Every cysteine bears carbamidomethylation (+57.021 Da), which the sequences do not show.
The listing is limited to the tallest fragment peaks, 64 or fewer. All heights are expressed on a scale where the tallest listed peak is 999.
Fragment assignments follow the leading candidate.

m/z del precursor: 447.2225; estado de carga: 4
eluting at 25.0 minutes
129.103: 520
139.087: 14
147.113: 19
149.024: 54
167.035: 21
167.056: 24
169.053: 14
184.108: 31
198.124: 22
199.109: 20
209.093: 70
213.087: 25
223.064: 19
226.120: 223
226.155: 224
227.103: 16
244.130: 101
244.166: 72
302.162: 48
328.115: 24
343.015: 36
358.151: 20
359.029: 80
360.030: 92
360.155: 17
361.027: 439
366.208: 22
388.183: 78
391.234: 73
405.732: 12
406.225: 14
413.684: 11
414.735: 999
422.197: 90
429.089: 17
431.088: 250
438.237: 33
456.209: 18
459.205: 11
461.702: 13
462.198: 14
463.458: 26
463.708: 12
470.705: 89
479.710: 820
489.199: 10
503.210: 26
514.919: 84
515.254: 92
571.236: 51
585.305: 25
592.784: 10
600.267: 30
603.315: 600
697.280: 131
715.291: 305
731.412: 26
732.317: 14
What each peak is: 129.103 y1-H2O | 147.113 y1 | 213.087 int. PD | 226.120 b2-H2O | 226.155 y2-H2O | 227.103 b2-NH3 | 244.130 b2 | 244.166 y2 | 302.162 y5(2+) | 328.115 int. PDD | 358.151 b7(2+) | 360.155 int. PDF | 366.208 y6(2+) | 388.183 int. DSGK | 391.234 y3 | 405.732 y7-H2O(2+) | 406.225 y7-NH3(2+) | 413.684 b8-NH3(2+) | 414.735 y7(2+) | 422.197 b8(2+) | 438.237 int. DPKP | 456.209 b4 | 470.705 b9-H2O(2+) | 479.710 b9(2+) | 514.919 y14(3+) | 515.254 y14(3+) iso1 | 571.236 b5 | 585.305 y5-H2O | 600.267 int. PDDSGK | 603.315 y5 | 697.280 b7-H2O | 715.291 b7 | 731.412 y6
Putative IDs: {"DKPDDSGKDPKPDFPK": 0.99}
Elemental formula: C78H120N20O28; Calculated monoisotopic mass: 1784.8581 Da; Precursor mass error: +1.6 ppm; Explained intensity: 79%; Bonds covered: 11 of 15; From protein: Uncharacterized protein C5orf46 (C5orf46, Q6UWT4); Position in protein: 32-47; Order not shown by the fragments: D1-K2, P3-D4, S6-G7, P12-D13

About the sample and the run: Origin (species): Homo sapiens. Fragmentation: HCD.